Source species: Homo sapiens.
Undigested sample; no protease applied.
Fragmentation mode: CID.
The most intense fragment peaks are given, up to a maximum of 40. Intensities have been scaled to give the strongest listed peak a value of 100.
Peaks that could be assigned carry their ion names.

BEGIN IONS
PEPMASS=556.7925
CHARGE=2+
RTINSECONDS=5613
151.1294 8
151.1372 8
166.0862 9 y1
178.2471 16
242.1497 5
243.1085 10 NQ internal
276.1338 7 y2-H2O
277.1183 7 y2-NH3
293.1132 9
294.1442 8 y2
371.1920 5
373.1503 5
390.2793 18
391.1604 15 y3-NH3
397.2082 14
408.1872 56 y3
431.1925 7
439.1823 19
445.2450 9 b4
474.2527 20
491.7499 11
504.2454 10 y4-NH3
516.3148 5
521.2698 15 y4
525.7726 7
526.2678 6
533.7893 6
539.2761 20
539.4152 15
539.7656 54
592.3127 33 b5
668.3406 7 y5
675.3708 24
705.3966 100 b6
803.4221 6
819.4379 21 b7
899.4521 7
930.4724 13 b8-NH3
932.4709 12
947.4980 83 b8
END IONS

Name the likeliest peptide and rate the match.
#1 FPSLFINQF - 99%
Likely also present: DVFSIIQEY/2 at m/z 557.28, with y3 439.18, b6 675.37, y7 899.45, b8 932.47